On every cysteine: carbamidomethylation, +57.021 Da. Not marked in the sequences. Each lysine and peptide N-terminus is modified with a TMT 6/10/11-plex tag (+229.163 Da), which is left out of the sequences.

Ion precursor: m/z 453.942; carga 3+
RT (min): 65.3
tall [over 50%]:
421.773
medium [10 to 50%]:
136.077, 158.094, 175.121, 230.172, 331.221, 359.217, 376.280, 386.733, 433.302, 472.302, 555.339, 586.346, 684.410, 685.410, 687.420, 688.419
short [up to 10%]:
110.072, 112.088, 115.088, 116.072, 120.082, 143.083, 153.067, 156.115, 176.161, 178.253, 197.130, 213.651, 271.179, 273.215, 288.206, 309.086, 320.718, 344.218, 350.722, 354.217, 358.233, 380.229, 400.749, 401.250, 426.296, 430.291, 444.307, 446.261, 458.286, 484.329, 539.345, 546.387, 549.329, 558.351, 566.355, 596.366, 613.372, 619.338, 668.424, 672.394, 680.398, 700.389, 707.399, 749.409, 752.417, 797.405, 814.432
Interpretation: EINNNLGK
Conf.: high
Lower-ranked matches: nothing close
Cleavages seen: 7 of 7; Neutral mass: 1358.804 Da
Labelled peaks: [(376.280, "y1"), (433.302, "y2"), (546.387, "y3"), (359.217, "b1"), (472.302, "b2"), (586.346, "b3"), (700.389, "b4"), (814.432, "b5"), (797.405, "b5-NH3"), (331.221, "a1"), (444.307, "a2"), (558.351, "a3"), (672.394, "a4"), (230.172, "cleaved tag")]

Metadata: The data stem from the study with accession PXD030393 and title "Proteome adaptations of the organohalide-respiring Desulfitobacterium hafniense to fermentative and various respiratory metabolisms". Species of origin: Desulfitobacterium hafniense DCB-2. The sample: strain: DCB-2; material: cells; extract: OFF-Gel peptide fraction; fraction: 07. The proteins were cleaved with trypsin. Acquisition details: instrument Orbitrap Fusion Lumos, fragmentation HCD.